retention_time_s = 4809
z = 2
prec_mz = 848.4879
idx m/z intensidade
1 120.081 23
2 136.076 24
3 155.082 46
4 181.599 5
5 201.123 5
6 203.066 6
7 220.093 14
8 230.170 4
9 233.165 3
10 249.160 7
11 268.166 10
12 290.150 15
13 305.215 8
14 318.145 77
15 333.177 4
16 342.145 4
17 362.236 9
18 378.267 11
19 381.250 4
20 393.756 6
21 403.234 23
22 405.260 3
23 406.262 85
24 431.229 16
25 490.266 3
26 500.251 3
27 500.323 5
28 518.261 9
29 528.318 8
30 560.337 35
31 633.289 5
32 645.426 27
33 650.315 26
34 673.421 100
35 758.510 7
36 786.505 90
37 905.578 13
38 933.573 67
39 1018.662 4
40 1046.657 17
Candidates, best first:
- [TMTpro]-TPGIIFIPGYLSN | 99%
Monoisotopic mass: 1694.9568 Da
Mass error: +2.6 ppm
Intensity explained: 89%
Backbone bonds with an ion: 8 of 12
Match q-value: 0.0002
From protein: Palmitoyl-protein thioesterase ABHD10, mitochondrial (Abhd10, Q6PE15)
Peptide ends: one end was not made by the enzyme
Stretches of unproven order: P2-G3, P8-Y10, S12-N13
Identified fragments:
120.08,F immonium
136.08,Y immonium
155.08,int. PG
201.12,int. LS
203.07,y(2)-NH3
220.09,y(2)
268.17,int. PGI
305.22,whole tag
318.15,int. PGY
333.18,y(3)
378.27,a(1)
381.25,int. PGII
406.26,b(1)
431.23,int. IPGY
518.26,int. PGYLS
528.32,int. PGIIF
560.34,b(3)
633.29,y(6)-NH3
645.43,a(4)
650.32,y(6)
673.42,b(4)
758.51,a(5)
786.51,b(5)
905.58,a(6)
933.57,b(6)
1018.66,a(7)
1046.66,b(7)

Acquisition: Organism(s): Mus musculus. Experimental condition: multiplex: pooled TMTpro-16plex channels of mixed experimental conditions. Digestion: trypsin. Instrument used: Orbitrap Eclipse. Fragmentation used: HCD.